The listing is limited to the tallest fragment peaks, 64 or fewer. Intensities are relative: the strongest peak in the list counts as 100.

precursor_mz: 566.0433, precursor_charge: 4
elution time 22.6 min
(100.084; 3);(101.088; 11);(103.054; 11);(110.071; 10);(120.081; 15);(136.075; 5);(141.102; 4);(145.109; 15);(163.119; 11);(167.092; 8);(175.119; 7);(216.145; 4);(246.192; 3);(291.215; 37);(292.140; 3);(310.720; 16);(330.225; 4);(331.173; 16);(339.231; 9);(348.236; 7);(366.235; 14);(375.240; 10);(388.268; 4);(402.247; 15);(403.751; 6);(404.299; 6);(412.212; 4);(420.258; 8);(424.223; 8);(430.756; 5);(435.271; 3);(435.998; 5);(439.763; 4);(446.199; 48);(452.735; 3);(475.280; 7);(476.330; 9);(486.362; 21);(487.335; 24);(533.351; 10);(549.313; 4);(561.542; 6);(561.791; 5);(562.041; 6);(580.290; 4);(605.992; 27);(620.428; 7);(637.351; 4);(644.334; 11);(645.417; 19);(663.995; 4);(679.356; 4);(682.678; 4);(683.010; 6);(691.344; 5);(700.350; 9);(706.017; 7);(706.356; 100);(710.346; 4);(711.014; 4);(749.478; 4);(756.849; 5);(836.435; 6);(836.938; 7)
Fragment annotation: y1 +K[+144.1021] = 291.22, y3 +GK[+144.1021] = 620.43, y3²⁺ = 310.72, y4 +E = 749.48, y4²⁺ = 375.24, y5²⁺ +E = 439.76, y6²⁺ +A = 475.28, y9²⁺ +TC[+57.0215]F = 679.36, y11³⁺ +K[+144.1021]E[+57.0215] = 605.99, y12³⁺ +D = 644.33, y13³⁺ +D = 682.68, b1 +[+144.1021]-A = 216.15, b2 +D = 331.17, b3 +D = 446.20, b5²⁺ +K[+144.1021]E[+57.0215] = 452.74, b10²⁺ = 756.85, y4-H2O²⁺ = 366.24, y5-H2O²⁺ = 430.76, precursor-H2O⁴⁺ = 561.54, precursor-NH3⁴⁺ = 561.79, F immonium = 120.08, intact tag = 145.11, precursor-NH3⁴⁺+i = 562.04, y13³⁺+i = 683.01
Sequence: [+144.1021]-ADDK[+144.1021]E[+57.0215]TC[+57.0215]FAEEGK[+144.1021]K[+144.1021]
Assignment confidence: probable, 85%
Error: -2.3 ppm | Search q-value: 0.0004 | Organism: Homo sapiens | Order not fixed by the main ion series: K4-E5, T6-F8, G12-K13

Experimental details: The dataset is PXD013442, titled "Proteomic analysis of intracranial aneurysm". The biological source of the sample is Homo sapiens. Sample details: material: brain vessel tissue; groups in itraq mix: control and three intracranial aneurysm subgroups (pooled). Digestion was done with trypsin. The mass spectrometer used was LTQ Orbitrap, with HCD as the fragmentation method.